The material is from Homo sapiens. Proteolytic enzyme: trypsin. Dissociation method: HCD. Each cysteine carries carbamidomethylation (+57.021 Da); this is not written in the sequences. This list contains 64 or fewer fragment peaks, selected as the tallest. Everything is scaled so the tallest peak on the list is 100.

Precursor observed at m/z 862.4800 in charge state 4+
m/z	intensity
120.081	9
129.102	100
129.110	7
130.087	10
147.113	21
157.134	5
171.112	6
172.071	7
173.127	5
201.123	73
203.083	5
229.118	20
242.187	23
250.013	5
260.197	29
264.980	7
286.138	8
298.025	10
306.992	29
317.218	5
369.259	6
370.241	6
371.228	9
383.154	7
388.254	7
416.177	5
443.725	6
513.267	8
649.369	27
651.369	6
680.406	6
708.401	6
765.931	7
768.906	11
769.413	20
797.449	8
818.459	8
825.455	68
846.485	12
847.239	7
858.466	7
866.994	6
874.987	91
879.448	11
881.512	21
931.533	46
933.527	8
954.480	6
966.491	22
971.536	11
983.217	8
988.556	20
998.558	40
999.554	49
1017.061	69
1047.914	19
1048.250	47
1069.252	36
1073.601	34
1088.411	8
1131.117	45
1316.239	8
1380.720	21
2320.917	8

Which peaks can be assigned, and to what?
147.113  y1 +K
260.197  y2 +I
388.254  y3 +Q
649.369  y5 +NF
879.448  y7 +TE
966.491  y8 +S
1380.720  y12
768.906  y13²⁺ +R
825.455  y14²⁺ +L
874.987  y15²⁺ +V
931.533  y16²⁺ +L
988.556  y17²⁺ +N
1017.061  y18²⁺ +G
1073.601  y19²⁺ +L
1131.117  y20²⁺ +D
983.217  y26³⁺
1069.252  y28³⁺ +EE
242.187  b2 +LK
371.228  b3 +E
651.369  b11²⁺
933.527  b25³⁺
971.536  b26³⁺ +N
129.102  y1-H2O
130.087  y1-NH3
881.512  b8-CH4SO
846.485  prec-CH4SO⁴⁺
171.112  int. LG
172.071  int. GN
173.127  int. LS-CO
201.123  int. LS
229.118  int. DL
286.138  int. DLG
369.259  int. VLR
120.081  imm(F)
769.413  y13²⁺ isotope

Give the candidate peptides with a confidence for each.
1. LKEEM[Oxidation]LGKLKDLGNLVLRPFGLSTENFQIK: high

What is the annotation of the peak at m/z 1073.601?
Peak at m/z 1073.601, assigned y19²⁺: the last 19 residues (LGNLVLRPFGLSTENFQIK), charge 2+.

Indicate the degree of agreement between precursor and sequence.
theoretical_mz=862.4825; error=-2.8 ppm.

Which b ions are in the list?
b2, b3, b11, b25 and b26.

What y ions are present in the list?
y1, y2, y3, y5, y7, y8, y12, y13, y14, y15, y16, y17, y18, y19, y20, y26 and y28.